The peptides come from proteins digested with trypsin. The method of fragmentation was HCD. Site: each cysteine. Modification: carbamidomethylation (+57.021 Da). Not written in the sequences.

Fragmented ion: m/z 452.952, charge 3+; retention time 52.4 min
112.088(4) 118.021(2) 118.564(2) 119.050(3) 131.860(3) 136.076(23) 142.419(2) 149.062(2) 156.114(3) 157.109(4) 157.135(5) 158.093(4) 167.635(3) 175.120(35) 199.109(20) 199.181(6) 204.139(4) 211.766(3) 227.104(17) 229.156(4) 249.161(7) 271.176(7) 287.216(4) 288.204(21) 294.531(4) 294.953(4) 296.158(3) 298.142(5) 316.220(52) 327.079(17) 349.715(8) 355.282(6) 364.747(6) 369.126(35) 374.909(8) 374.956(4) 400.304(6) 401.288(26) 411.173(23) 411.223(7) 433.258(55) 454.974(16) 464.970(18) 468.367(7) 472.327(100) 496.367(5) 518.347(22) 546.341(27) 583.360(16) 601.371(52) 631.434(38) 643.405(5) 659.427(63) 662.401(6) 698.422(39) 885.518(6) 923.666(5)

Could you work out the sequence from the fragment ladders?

Taking the precursor at m/z 452.952 with its charge of 3+, we get a neutral mass of 1355.834 Da.

y fragments, read from the C-terminus, starting with one water and one proton (19.018):
y1 175.120: +156.102 = R
y2 288.204: +113.084 = L/I
y3 401.288: +113.084 = L/I
y4 472.327: +71.039 = A
y5 601.371: +129.044 = E
y6 698.422: +97.051 = P
From: last y ion; to: whole peptide (MH+); difference: 658.42 = a gap, not read here

The b series goes from the N-terminus, and its starting value is a proton (1.007):
b? 433.258: +432.251 = a gap, not read here
b? 546.341: +113.083 = L/I
b? 659.427: +113.086 = L/I
b? 885.518: +226.091 = perhaps E + P (order unknown)

Combined: <gap 432.251>LLPEALLR. These steps give only the mass of each gap. L stands for leucine or isoleucine, which have the same mass.

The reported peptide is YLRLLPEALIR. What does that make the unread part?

YLR weighs 432.249, for the gap of 432.251.
Calculated mass 1355.829 Da; observed 1355.834 Da.

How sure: 0.99
Interpreted peaks: 112.088 = Imm-R-NH3; 136.076 = Imm-Y; 157.109 = y1-H2O; 158.093 = y1-NH3; 175.120 = y1; 199.109 = int. PE-CO; 227.104 = int. PE; 249.161 = a2; 271.176 = y2-NH3; 288.204 = y2; 298.142 = int. PEA; 349.715 = y6++; 401.288 = y3; 411.223 = int. LPEA; 433.258 = b3; 472.327 = y4; 496.367 = int. LRLL; 518.347 = a4; 546.341 = b4; 583.360 = y5-H2O; 601.371 = y5; 631.434 = a5; 659.427 = b5; 698.422 = y6; 885.518 = b7